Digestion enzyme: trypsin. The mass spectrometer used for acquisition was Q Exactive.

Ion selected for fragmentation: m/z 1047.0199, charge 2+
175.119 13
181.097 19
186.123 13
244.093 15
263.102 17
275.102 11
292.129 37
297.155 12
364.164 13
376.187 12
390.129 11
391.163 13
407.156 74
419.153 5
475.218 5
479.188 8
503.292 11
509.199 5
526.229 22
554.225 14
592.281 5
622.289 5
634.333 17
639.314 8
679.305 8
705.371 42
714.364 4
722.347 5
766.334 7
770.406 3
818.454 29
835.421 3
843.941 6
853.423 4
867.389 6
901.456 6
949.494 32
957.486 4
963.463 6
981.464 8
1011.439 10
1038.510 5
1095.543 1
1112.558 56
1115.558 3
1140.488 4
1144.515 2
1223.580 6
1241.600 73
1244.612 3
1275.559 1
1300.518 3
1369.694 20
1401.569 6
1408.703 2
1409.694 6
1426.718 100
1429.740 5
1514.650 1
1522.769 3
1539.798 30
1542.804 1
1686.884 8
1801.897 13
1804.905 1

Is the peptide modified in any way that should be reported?
No, there is none to report.

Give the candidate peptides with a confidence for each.
YQDFLGKEYMIAMQSLR
Match probability: 90%

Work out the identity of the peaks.
175.119 (y1); 503.292 (y4); 634.333 (y5); 705.371 (y6); 818.454 (y7); 949.494 (y8); 1112.558 (y9); 1241.600 (y10); 1369.694 (y11); 1426.718 (y12); 1539.798 (y13); 770.406 (y13++); 843.941 (y14++); 1801.897 (y15); 901.456 (y15++); 292.129 (b2); 407.156 (b3); 554.225 (b4); 981.464 (b8); 1275.559 (b10); 1223.580 (y10-H2O); 1408.703 (y12-H2O); 1409.694 (y12-NH3); 1522.769 (y13-NH3); 835.421 (y14-NH3++); 275.102 (b2-NH3); 390.129 (b3-NH3); 963.463 (b8-H2O); 526.229 (a4); 186.123 (internal GK); 244.093 (internal QD); 263.102 (internal DF); 376.187 (internal DFL); 391.163 (internal QDF)